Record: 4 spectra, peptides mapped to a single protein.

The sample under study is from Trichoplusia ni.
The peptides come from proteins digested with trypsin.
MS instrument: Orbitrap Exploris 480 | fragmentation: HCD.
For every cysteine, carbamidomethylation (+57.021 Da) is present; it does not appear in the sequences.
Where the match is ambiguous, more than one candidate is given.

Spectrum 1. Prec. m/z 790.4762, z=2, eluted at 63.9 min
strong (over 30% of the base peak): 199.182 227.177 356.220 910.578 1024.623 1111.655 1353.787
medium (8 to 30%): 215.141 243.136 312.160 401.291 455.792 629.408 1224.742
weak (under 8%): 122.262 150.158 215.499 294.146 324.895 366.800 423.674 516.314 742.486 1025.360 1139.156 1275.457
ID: LIEISNPALIDLIR 99%
Ions assigned: 199.18: a2, 215.14: internal IE-CO, 227.18: b2, 243.14: internal IE, 356.22: b3, 401.29: y3, 455.79: y8 2+, 516.31: y4, 629.41: y5, 742.49: y6, 910.58: y8, 1024.62: y9, 1111.66: y10, 1224.74: y11, 1353.79: y12

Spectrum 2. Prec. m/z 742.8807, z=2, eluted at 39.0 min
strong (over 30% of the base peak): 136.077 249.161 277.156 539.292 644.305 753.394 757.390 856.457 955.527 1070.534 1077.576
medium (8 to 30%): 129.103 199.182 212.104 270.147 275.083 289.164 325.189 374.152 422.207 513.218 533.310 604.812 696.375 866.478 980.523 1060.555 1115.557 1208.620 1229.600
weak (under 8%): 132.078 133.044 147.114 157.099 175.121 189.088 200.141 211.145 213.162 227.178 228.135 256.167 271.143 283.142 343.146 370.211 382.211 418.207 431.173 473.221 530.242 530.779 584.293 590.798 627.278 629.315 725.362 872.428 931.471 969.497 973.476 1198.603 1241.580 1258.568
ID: VGVNCVVLPEENR 99%
Ions assigned: 129.10: a2, 133.04: imm C(cam), 157.10: b2, 175.12: y1, 256.17: b3, 271.14: internal GVN, 289.16: y2, 370.21: b4, 374.15: internal VNC, 418.21: y3, 431.17: internal GVNC, 473.22: internal VNCV, 513.22: b5-NH3, 530.24: b5, 627.28: y5-NH3, 629.32: b6, 644.31: y5, 757.39: y6, 856.46: y7, 955.53: y8, 1115.56: y9, 1229.60: y10

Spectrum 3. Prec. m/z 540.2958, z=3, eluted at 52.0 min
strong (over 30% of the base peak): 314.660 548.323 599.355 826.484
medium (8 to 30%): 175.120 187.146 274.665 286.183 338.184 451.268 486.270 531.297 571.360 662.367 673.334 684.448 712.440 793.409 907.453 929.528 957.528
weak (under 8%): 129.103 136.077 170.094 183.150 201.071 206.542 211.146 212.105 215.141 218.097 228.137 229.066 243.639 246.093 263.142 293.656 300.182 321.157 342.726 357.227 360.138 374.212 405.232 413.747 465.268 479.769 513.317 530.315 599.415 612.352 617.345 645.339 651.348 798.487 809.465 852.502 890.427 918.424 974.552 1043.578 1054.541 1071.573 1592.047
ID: TIRDIINMNPLYR 99%
Ions assigned: 136.08: imm Y, 175.12: y1, 183.15: internal PL-CO, 187.15: a2, 211.15: internal PL, 212.11: internal NP, 215.14: b2, 218.10: internal NM-CO, 228.14: internal IN, 243.64: b4 2+, 246.09: internal NM, 274.67: y4 2+, 300.18: b5 2+, 321.16: y2-NH3, 338.18: y2, 360.14: internal NMN, 374.21: internal PLY, 405.23: b7-NH3 2+, 413.75: b7 2+, 451.27: y3, 486.27: b4, 530.32: y4-H2O, 531.30: y4-NH3, 548.32: y4, 571.36: a5, 599.36: b5, 645.34: y5-NH3, 662.37: y5, 684.45: a6, 712.44: b6, 793.41: y6, 798.49: a7, 809.47: b7-NH3, 826.48: b7, 890.43: y7-NH3, 907.45: y7, 929.53: a8, 957.53: b8, 1043.58: a9, 1054.54: b9-NH3, 1071.57: b9

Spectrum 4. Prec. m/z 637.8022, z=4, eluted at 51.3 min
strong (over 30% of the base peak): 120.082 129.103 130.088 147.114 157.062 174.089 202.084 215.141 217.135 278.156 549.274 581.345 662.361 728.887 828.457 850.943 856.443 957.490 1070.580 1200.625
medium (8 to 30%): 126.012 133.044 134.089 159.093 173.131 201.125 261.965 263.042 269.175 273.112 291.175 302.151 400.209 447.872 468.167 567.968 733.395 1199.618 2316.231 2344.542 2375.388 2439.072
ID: NSGCDDKAPFGSLELTGHLGDVMK 99%
Ions assigned: 120.08: imm F, 129.10: y1-H2O, 130.09: y1-NH3, 133.04: imm C(cam), 147.11: y1, 173.13: internal SL-CO, 174.09: a2, 201.13: internal SL, 202.08: b2, 215.14: internal LT, 278.16: y2, 302.15: internal PFG, 400.21: y7 2+, 549.27: y5, 662.36: y6, 728.89: y14 2+, 850.94: y16 2+, 856.44: y8, 957.49: y9, 1070.58: y10, 1199.62: y11, 1200.63: y11 isotope

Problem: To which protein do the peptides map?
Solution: Lon protease homolog, mitochondrial (LOC113493795, A0A7E5VH18).

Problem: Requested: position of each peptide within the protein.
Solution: LIEISNPALIDLIR (126-139), TIRDIINMNPLYR (303-315), NSGCDDKAPFGSLELTGHLGDVMK (790-813), VGVNCVVLPEENR (907-919).

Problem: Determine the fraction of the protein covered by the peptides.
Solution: They cover 7% of the protein, 64 of its 957 residues.